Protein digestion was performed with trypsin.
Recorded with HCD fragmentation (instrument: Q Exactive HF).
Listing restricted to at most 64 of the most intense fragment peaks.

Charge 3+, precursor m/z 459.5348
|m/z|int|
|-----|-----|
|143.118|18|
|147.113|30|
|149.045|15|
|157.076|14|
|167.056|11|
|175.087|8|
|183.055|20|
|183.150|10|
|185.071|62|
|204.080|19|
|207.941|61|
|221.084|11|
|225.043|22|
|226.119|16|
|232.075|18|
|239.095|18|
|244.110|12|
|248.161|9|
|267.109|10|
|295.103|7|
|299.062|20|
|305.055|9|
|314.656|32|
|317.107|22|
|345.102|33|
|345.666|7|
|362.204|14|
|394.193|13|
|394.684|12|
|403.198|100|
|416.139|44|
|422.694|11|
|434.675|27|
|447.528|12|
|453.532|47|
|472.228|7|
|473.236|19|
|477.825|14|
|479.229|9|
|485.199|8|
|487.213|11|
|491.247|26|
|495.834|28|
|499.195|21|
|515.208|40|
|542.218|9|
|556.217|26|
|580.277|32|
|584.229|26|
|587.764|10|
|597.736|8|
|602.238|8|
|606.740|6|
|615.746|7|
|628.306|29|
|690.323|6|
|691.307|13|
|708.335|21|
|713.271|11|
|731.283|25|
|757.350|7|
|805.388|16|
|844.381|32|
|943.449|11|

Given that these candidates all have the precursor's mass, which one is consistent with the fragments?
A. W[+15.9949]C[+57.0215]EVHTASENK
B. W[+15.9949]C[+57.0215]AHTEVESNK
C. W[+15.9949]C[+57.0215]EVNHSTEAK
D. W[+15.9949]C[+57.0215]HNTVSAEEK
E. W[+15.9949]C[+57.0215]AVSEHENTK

Candidate E: W[+15.9949]C[+57.0215]AVSEHENTK. Matched b and y ion counts: 3 for A, 6 for B, 3 for C, 3 for D and 13 for E.

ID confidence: 0.90
Fragment assignments: 453.532 [p-H2O³⁺] | 416.139 [b3-H2O] | 515.208 [b4-H2O] | 345.102 [b2-H2O] | 844.381 [y7] | 314.656 [y5²⁺] | 147.113 [y1] | 628.306 [y5] | 434.675 [b7-H2O²⁺] | 556.217 [b9-H2O²⁺] | 491.247 [y4] | 731.283 [b6-H2O] | 499.195 [b8-H2O²⁺] | 473.236 [y4-H2O] | 204.080 [int C[+57.0215]A-CO] | 232.075 [int C[+57.0215]A] | 362.204 [y3] | 422.694 [y7²⁺] | 943.449 [y8] | 267.109 [int EH] | 587.764 [y10²⁺] | 248.161 [y2] | 175.087 [a1] | 602.238 [b5-H2O] | 472.228 [y8²⁺] | 615.746 [b10²⁺] | 757.350 [y6] | 606.740 [b10-H2O²⁺]